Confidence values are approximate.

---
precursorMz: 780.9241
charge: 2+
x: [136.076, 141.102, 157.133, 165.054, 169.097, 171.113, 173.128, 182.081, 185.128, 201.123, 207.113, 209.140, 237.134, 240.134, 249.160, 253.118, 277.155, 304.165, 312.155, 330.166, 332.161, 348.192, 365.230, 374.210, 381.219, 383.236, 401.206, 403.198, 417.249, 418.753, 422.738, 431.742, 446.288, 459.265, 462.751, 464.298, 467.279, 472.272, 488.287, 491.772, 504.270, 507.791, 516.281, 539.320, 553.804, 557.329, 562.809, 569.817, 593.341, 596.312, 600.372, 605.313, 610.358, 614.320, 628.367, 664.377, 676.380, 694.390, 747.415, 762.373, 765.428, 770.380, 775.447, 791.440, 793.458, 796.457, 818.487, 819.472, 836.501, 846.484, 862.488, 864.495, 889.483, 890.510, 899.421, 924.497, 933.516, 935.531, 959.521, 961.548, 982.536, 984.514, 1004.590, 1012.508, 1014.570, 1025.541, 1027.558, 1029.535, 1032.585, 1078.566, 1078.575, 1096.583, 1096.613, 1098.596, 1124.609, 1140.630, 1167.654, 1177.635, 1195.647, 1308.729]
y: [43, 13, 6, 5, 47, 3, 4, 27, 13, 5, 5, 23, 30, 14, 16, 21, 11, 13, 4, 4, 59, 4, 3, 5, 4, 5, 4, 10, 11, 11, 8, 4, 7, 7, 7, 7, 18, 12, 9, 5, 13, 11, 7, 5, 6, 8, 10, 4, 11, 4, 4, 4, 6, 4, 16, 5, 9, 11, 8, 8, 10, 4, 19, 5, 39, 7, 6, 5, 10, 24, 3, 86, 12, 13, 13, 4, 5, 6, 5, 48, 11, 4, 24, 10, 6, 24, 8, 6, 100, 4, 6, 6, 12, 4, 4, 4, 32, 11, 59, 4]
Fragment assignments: 136.076 [immonium Y], 141.102 [int(AP-CO)], 157.133 [int(IA-CO)], 169.097 [int(AP)], 171.113 [int(VA)], 173.128 [int(TV-CO)], 182.081 [y1], 185.128 [int(IA)], 201.123 [int(TV)], 209.140 [a2], 237.134 [b2], 240.134 [int(APA)], 249.160 [int(YI-CO)], 253.118 [y2], 277.155 [int(YI)], 312.155 [int(VET-H2O)], 330.166 [int(VET)], 332.161 [int(PAY)], 348.192 [y3-H2O], 365.230 [b3], 401.206 [int(ETVA)], 403.198 [int(APAY)], 446.288 [b4-H2O], 464.298 [b4], 472.272 [b9-H2O++], 507.791 [b10-H2O++], 516.281 [int(PAYIA)], 593.341 [b5], 676.380 [b6-H2O], 694.390 [b6], 775.447 [b7-H2O], 793.458 [b7], 836.501 [a8], 846.484 [b8-H2O], 864.495 [b8], 961.548 [b9], 1004.590 [a10], 1014.570 [b10-H2O], 1032.585 [b10], 1167.654 [a11], 1177.635 [b11-H2O], 1195.647 [b11], 1308.729 [b12]
Proposed peptide: HVKVETVAPAYIAY
Chance of being right: 99%
Competing matches: n/a
Modified residues: none
Matched intensity: 68%
Bond coverage: 12 of 13
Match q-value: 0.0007
Taxon: Caenorhabditis elegans
Residues whose order the peaks leave open: H1-V2

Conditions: The sample was sourced from Caenorhabditis elegans. Sample conditions: strain: syp-4::ha(ie29); gfp::cosa-1(meIs8); genotype: HA-tagged SYP-4, GFP-tagged COSA-1; material: meiotic nuclei from germline; time: young adult (48 hours after L1); medium: peptone-enriched nematode growth medium with E. coli OP50; treatment: bait: anti-HA antibody (SYP-4::HA); extract: anti-HA immunoprecipitation, in-gel digestion. Digestion enzyme: chymotrypsin.